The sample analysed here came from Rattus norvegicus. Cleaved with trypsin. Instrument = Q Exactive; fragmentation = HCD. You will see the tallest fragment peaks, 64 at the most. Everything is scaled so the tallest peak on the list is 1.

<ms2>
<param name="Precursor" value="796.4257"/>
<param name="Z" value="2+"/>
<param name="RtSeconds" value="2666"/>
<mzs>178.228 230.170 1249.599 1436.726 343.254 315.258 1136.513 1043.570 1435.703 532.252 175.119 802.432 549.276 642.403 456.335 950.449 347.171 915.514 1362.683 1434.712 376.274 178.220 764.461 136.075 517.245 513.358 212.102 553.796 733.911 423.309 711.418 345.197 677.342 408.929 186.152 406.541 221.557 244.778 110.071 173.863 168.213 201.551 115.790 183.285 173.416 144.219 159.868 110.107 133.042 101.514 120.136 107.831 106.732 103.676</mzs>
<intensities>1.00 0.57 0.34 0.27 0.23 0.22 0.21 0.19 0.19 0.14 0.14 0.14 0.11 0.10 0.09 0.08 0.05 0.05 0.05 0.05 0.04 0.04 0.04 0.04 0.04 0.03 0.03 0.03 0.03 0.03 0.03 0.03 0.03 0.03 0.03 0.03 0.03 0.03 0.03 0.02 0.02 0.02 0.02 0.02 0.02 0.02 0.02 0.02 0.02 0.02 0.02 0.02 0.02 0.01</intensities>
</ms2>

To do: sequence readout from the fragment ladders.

Precursor (2+) at m/z 796.4257: neutral mass 1590.837 Da.

For the y series, read from the C-terminus and start from water plus a proton (19.018):
y1 175.119: +156.101 = R
y ion 549.276: +374.157 = a gap, not read here
y ion 677.342: +128.066 = Q
y ion 950.449: +273.107 = a gap (could be C(+57.02) + L/I, or S + W, in either order)
y ion 1136.513: +186.064 = a gap (could be W, or A + D, or E + G, in either order)
y ion 1249.599: +113.086 = L/I
Going from the last y ion to the whole peptide (MH+): 342.25 = L/I with the terminal +229.16

With a proton (1.007) as the starting point, the b ladder from the N-terminus reads:
b1 343.254: +342.247 = L/I with the terminal +229.16
b2 456.335: +113.081 = L/I
b3 513.358: +57.023 = G
b4 642.403: +129.045 = E
b5 802.432: +160.029 = C(+57.02)
b6 915.514: +113.082 = L/I
b7 1043.570: +128.056 = Q

Putting the steps together: (tmt)-LLGEC(cam)LQ<374.157>R. This is not a full sequence. Any L could be I.

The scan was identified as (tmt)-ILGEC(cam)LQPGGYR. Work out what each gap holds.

PGGY accounts for the 374.157 gap (calc. 374.159).
The peptide's calculated mass is 1590.839 Da.

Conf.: confident
Fragment ions: 133.042 (Imm-C(cam)) | 136.075 (Imm-Y) | 175.119 (y1) | 212.102 (internal-PGG) | 230.170 (intact tag) | 315.258 (a1) | 343.254 (b1) | 456.335 (b2) | 513.358 (b3) | 532.252 (y5-NH3) | 549.276 (y5) | 642.403 (b4) | 677.342 (y6) | 802.432 (b5) | 915.514 (b6) | 950.449 (y8) | 1043.570 (b7) | 1136.513 (y10) | 1249.599 (y11)